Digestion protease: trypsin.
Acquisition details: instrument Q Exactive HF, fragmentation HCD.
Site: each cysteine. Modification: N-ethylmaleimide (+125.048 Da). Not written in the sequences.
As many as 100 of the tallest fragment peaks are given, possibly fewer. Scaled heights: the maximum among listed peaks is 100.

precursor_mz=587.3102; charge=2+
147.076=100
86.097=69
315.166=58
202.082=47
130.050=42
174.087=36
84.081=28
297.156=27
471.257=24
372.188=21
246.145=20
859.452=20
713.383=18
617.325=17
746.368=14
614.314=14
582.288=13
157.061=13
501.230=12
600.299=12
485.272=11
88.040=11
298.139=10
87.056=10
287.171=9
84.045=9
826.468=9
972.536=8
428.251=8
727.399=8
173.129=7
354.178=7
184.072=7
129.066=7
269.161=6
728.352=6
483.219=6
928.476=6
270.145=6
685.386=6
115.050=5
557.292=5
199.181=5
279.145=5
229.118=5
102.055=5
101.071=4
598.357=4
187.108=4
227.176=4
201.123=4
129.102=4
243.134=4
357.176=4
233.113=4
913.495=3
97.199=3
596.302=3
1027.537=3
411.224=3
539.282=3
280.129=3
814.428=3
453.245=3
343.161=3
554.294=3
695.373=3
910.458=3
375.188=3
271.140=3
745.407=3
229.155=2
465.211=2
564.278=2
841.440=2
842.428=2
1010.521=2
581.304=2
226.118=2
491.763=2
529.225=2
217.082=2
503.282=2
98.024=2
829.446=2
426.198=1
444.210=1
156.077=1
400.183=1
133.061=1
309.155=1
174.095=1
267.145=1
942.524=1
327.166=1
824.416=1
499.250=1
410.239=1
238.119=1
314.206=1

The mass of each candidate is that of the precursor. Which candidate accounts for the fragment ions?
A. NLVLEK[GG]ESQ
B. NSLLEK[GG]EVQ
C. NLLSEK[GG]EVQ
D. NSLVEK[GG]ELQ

NSLLEK[GG]EVQ, listed as B.

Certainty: secure, 99%
Peak assignments:
147.08: y1+
246.15: y2+
375.19: y3+
617.33: y4+
746.37: y5+
859.45: y6+
972.54: y7+
202.08: b2+
315.17: b3+
428.25: b4+
557.29: b5+
928.48: b7+
1027.54: b8+
129.07: y1-H2O+
130.05: y1-NH3+
229.12: y2-NH3+
357.18: y3-H2O+
600.30: y4-NH3+
728.35: y5-H2O+
841.44: y6-H2O+
842.43: y6-NH3+
184.07: b2-H2O+
297.16: b3-H2O+
298.14: b3-NH3+
410.24: b4-H2O+
411.22: b4-NH3+
539.28: b5-H2O+
910.46: b7-H2O+
1010.52: b8-NH3+
87.06: a1+
174.09: a2+
287.17: a3+
173.13: internal SL-CO
199.18: internal LL-CO
201.12: internal SL
227.18: internal LL
243.13: internal LE
314.21: internal SLL
354.18: internal EK[GG]-H2O
372.19: internal EK[GG]
453.25: internal K[GG]EV-H2O
471.26: internal K[GG]EV
483.22: internal EK[GG]E-H2O
485.27: internal LEK[GG]
501.23: internal EK[GG]E
598.36: internal LLEK[GG]
614.31: internal LEK[GG]E
84.05: immonium E-H2O
86.10: immonium L/I
101.07: immonium Q
102.06: immonium E